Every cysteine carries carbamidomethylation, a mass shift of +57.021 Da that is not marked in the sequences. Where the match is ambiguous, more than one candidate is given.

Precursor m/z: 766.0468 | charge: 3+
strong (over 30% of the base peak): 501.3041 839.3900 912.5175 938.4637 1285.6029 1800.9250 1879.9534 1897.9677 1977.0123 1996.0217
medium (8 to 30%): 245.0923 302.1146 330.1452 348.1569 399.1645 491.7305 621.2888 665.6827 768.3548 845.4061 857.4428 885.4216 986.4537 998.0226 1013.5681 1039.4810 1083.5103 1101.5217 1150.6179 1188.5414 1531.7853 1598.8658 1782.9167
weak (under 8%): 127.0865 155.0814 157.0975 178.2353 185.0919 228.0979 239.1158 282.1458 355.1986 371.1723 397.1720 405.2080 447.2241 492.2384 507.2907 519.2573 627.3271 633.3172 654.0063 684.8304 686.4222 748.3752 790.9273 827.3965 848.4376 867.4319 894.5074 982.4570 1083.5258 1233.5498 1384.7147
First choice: FN(-nh3)GPPSDTLSFHTPEGKPGTVK
Posterior probability: 75%
Precursor neutral mass: 2295.119 Da
Explained peaks:
127.0865 int. GP-28
155.0814 int. GP
157.0975 int. PS-28
185.0919 int. PS
239.1158 int. HT
245.0923 b2
282.1458 int. PPS
302.1146 b3
355.1986 int. PGTV
371.1723 a4
397.1720 int. PPSD
399.1645 b4
501.3041 y5
507.2907 y10^2+
665.6827 y19^3+
686.4222 y7
790.9273 y15-18^2+
848.4376 y16-18^2+
857.4428 y16^2+
894.5074 y9-18
912.5175 y9
998.0226 y19^2+
1013.5681 y10
1150.6179 y11
1384.7147 y13
1598.8658 y15
1782.9167 y17-18
1800.9250 y17
1879.9534 y18-18
1897.9677 y18
1977.0123 y19-18

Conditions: Species in the dataset: Spodoptera frugiperda and Trichoplusia ni. Experimental condition: strain: High Five; material: cells; extract: tryptic peptides, high pH reversed-phase prefractionated; method: MaxQuant Andromeda peak list, HCD FTMS. Proteins were cut into peptides with trypsin. Peaks come from MaxQuant's processed lists, in which most multiply charged fragments are given as 1+.